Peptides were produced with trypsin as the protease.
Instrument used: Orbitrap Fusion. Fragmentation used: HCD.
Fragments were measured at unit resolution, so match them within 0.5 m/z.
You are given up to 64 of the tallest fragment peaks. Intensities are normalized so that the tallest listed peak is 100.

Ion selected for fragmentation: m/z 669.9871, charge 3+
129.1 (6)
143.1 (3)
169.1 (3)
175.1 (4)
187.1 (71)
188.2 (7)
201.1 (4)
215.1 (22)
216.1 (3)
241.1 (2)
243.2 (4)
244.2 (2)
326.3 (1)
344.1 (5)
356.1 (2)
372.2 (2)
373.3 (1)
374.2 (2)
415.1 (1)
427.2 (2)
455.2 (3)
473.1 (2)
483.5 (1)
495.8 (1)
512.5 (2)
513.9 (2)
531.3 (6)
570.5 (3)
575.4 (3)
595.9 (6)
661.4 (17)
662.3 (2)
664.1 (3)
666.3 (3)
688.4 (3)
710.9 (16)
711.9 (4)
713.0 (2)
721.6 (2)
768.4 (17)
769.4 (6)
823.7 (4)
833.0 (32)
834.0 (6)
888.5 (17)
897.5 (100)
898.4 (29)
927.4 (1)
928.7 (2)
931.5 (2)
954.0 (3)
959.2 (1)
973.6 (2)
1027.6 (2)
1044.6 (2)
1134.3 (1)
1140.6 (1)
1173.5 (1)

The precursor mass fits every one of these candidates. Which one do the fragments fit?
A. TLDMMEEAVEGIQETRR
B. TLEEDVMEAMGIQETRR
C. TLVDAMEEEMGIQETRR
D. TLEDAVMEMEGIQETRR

Option B. b and y ions that find a matching peak: 5 for A, 13 for B, 5 for C and 6 for D.

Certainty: 0.99
Annotated peaks: y1 175.1; a2 187.1; b2 215.1; b3 344.1; b4-H2O 455.2; b4 473.1; y9++ 531.3; b10++ 575.4; y10++ 595.9; y11++ 661.4; prec-H2O+++ 664.1; y12++ 710.9; y13++ 768.4; y14++ 833.0; y15-H2O++ 888.5; y15++ 897.5; y16++ 954.0